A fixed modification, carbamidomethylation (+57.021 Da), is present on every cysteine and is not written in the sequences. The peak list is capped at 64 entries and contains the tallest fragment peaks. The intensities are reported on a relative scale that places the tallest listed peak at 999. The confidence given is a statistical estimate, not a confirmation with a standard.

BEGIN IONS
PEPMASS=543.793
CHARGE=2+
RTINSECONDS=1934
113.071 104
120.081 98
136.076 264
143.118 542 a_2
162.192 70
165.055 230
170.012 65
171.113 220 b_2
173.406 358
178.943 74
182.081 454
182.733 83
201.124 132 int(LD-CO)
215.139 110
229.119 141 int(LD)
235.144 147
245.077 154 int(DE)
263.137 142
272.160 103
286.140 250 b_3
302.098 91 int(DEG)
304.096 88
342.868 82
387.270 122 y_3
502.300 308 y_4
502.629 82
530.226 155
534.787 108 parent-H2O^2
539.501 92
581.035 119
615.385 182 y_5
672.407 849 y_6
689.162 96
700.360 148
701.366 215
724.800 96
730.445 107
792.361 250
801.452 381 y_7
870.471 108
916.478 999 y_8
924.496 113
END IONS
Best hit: GLDEGIDLVR (near certain)
Chemical formula: C46H79N13O17
Theoretical neutral mass: 1085.5717 Da
Cleavages seen: 6 of 9
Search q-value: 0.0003
Protein's organism: Ferrimicrobium acidiphilum
Observed mass: 1085.571 Da

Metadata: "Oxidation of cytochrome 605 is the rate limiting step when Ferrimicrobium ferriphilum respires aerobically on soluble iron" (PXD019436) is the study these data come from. The biological material was derived from Ferrimicrobium acidiphilum DSM 19497. Experimental condition: strain: DSM 19497; material: cells. Digest: trypsin. Instrument: Orbitrap Fusion; fragmentation: HCD.